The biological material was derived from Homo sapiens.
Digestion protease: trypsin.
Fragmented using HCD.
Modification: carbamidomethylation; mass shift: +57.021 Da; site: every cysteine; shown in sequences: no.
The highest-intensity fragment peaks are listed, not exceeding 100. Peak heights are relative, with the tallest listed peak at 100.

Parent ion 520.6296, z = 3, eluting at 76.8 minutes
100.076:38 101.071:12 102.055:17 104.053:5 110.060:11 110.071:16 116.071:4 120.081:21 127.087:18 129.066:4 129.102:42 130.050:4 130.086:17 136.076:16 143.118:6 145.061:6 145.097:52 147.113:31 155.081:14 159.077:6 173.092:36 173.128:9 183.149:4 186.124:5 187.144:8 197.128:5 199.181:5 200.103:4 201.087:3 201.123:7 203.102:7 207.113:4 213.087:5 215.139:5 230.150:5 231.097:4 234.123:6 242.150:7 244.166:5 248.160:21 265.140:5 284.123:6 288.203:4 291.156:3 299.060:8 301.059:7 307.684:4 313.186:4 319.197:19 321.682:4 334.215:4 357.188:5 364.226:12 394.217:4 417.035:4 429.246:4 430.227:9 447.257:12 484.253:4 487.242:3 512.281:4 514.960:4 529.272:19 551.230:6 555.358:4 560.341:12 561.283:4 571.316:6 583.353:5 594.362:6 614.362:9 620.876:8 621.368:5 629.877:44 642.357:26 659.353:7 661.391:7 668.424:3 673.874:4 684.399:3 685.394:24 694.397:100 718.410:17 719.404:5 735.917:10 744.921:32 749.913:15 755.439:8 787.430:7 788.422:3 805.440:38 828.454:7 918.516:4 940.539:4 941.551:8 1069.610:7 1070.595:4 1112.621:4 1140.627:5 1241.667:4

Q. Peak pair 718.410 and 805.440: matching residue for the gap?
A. Gap of 87.030 observed, consistent with residue mass 87.032 for serine (S).

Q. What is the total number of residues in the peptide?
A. 15 residues long.

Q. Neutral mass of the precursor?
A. 1558.867 Da, from (m/z − 1.00728) × 3.

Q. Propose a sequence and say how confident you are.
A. ATEARIISGTLQATK (prob. 99%)

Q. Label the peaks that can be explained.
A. [(101.071, "Q immonium"), (102.055, "E immonium"), (116.071, "y_2-NH3++"), (129.102, "y_1-H2O+"), (130.086, "y_1-NH3+"), (145.061, "internal SG"), (145.097, "a_2+"), (147.113, "y_1+"), (155.081, "b_2-H2O+"), (159.077, "internal GT"), (173.092, "b_2+"), (173.128, "internal IS-CO"), (187.144, "internal TL-CO"), (197.128, "internal TL-H2O"), (200.103, "internal QA"), (201.087, "internal EA"), (201.123, "internal IS"), (203.102, "internal TE-CO"), (213.087, "internal TE-H2O"), (215.139, "internal TL"), (230.150, "y_2-H2O+"), (231.097, "internal TE"), (242.150, "internal LQ"), (248.160, "y_2+"), (265.140, "b_5++"), (284.123, "b_3-H2O+"), (313.186, "internal LQA"), (319.197, "y_3+"), (321.682, "b_6++"), (357.188, "internal EAR"), (394.217, "y_8-H2O++"), (429.246, "y_4-H2O+"), (430.227, "y_4-NH3+"), (447.257, "y_4+"), (529.272, "b_5+"), (560.341, "y_5+"), (594.362, "y_11++"), (614.362, "a_6+"), (620.876, "y_12-H2O++"), (621.368, "y_12-NH3++"), (629.877, "y_12++"), (642.357, "b_6+"), (661.391, "y_6+"), (685.394, "y_13-H2O++"), (694.397, "y_13++"), (718.410, "y_7+"), (735.917, "y_14-H2O++"), (744.921, "y_14++"), (755.439, "b_7+"), (787.430, "y_8-H2O+"), (805.440, "y_8+"), (918.516, "y_9+")]

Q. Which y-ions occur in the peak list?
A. y1, y2, y3, y4, y5, y6, y7, y8, y9, y11, y12, y13 and y14.

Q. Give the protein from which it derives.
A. PH and SEC7 domain-containing protein 3 (PSD3, Q9NYI0), residues 140 to 154.